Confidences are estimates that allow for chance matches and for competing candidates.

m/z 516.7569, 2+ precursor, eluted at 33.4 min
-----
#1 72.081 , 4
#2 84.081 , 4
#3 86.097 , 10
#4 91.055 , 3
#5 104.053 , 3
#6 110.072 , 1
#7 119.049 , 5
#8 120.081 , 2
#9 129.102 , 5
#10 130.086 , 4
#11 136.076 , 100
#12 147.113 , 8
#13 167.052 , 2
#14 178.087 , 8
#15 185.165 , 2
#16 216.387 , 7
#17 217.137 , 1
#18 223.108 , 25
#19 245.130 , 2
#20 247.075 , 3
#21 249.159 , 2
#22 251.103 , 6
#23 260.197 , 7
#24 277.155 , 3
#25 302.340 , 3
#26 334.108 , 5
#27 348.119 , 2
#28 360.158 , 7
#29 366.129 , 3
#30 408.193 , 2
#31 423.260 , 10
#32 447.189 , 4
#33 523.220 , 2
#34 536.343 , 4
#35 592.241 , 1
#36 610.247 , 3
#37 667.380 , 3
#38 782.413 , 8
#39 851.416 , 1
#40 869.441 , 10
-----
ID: YSDMIYLK
Probability correct: 99%
Calculated monoisotopic mass: 1031.4998 Da
Intensity explained: 87%
Bond coverage: 7 of 7
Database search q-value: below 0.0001
Residues the ladder does not order: none
Ion assignments: Imm-K-NH3 = 84.081, Imm-L/I = 86.097, Imm-M = 104.053, y(1)-H2O = 129.102, y(1)-NH3 = 130.086, Imm-Y = 136.076, y(1) = 147.113, internal-MI-CO = 217.137, a(2) = 223.108, internal-MI = 245.130, internal-DM = 247.075, internal-IY-CO = 249.159, b(2) = 251.103, y(2) = 260.197, internal-IY = 277.155, internal-SDM = 334.108, b(3)-H2O = 348.119, internal-DMI = 360.158, b(3) = 366.129, internal-MIY = 408.193, y(3) = 423.260, internal-SDMI = 447.189, internal-DMIY = 523.220, y(4) = 536.343, b(5)-H2O = 592.241, b(5) = 610.247, y(5) = 667.380, y(6) = 782.413, y(7) = 869.441

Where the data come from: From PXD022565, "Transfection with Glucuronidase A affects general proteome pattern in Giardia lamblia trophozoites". Species of origin: Giardia duodenalis assemblage B. Recorded for this sample: strain: WBC6; material: trophozoites; genotype: wild type (untransfected); medium: modified TYI-S-33. Digest: trypsin. The peptide ions were fragmented by HCD; the mass spectrometer was Q Exactive HF.